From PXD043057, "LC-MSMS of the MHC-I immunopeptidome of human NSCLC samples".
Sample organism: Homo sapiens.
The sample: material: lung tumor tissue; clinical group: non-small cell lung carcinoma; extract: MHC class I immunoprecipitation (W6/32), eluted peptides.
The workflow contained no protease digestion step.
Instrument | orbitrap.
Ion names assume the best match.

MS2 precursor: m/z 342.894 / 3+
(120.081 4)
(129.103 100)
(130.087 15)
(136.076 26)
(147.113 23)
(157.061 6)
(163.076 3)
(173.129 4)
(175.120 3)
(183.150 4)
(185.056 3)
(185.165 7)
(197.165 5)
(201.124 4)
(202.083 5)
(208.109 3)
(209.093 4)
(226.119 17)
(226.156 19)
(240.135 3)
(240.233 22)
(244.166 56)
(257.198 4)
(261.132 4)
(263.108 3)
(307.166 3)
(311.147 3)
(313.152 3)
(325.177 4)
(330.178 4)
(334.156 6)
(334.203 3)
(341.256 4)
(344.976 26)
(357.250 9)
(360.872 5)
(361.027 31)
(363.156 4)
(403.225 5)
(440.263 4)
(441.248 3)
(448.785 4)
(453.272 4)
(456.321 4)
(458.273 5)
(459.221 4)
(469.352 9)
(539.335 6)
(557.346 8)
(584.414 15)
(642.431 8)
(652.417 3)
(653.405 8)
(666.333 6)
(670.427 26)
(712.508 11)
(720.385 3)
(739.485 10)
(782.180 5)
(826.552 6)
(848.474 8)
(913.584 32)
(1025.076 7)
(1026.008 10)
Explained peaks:
129.103  y1-H2O
130.087  y1-NH3
147.113  y1
173.129  a2
201.124  b2
226.156  y2-H2O
244.166  y2
330.178  SNK internal
341.256  KVL internal
357.250  y3
448.785  y8-NH3^2
456.321  y4
458.273  SNKK internal
469.352  KKVL internal
584.414  y5
642.431  a6
652.417  b6-H2O
653.405  b6-NH3
670.427  b6
712.508  y6
826.552  y7
913.584  y8
Leading candidate: ISNKKVLPK
Assignment confidence: near certain, 98%
Modifications: none
Theoretical neutral mass: 1025.6597 Da
Explained intensity: 56%
Bonds covered: 8 of 8
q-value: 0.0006
Source protein: E3 ubiquitin-protein ligase DTX3L (DTX3L, Q8TDB6)
Residues: 568-576
Taxon: Homo sapiens
Measured neutral mass: 1025.660 Da
Order not fixed by the main ion series: none